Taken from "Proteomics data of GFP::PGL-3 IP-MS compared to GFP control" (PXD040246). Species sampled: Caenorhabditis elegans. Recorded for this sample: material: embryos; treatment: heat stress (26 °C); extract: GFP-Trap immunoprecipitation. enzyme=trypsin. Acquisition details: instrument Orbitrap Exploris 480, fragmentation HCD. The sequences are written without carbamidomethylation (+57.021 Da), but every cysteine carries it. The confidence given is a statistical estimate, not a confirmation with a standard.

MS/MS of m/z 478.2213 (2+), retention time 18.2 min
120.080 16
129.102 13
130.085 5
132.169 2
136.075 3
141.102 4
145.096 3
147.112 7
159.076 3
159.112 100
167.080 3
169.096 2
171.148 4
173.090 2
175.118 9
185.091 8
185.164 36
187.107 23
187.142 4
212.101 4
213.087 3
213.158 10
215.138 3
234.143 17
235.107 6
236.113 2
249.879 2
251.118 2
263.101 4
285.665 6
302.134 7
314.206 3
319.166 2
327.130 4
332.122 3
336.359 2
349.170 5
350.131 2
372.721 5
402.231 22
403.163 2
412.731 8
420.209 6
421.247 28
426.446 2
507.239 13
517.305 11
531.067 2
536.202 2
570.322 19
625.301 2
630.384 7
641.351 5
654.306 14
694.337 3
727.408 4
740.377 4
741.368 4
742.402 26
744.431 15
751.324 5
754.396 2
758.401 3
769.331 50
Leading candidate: SVDFSADSK
How sure: 0.99
Modified residues: none
Elemental formula: C40H62N10O17
Calculated mass: 954.4294 Da
Mass error: -1.5 ppm
Bond coverage: 7 of 8
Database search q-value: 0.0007
Fragment ions:
120.080 16 imm. F
129.102 13 y1-18
130.085 5 y1-17
132.169 2 unknown
136.075 3 unknown
141.102 4 unknown
145.096 3 unknown
147.112 7 y1
159.076 3 internal SA
159.112 100 a2
167.080 3 unknown
169.096 2 b2-18
171.148 4 unknown
173.090 2 unknown
175.118 9 unknown
185.091 8 unknown
185.164 36 unknown
187.107 23 b2
187.142 4 unknown
212.101 4 unknown
213.087 3 unknown
213.158 10 unknown
215.138 3 unknown
234.143 17 y2
235.107 6 internal FS
236.113 2 unknown
249.879 2 unknown
251.118 2 unknown
263.101 4 internal DF
285.665 6 unknown
302.134 7 b3
314.206 3 unknown
319.166 2 unknown
327.130 4 unknown
332.122 3 internal DFS-18
336.359 2 unknown
349.170 5 y3
350.131 2 internal DFS
372.721 5 unknown
402.231 22 unknown
403.163 2 unknown
412.731 8 unknown
420.209 6 y4
421.247 28 unknown
426.446 2 unknown
507.239 13 y5
517.305 11 unknown
531.067 2 unknown
536.202 2 unknown
570.322 19 unknown
625.301 2 unknown
630.384 7 unknown
641.351 5 unknown
654.306 14 y6
694.337 3 unknown
727.408 4 unknown
740.377 4 unknown
741.368 4 unknown
742.402 26 unknown
744.431 15 unknown
751.324 5 y7-18
754.396 2 unknown
758.401 3 unknown
769.331 50 y7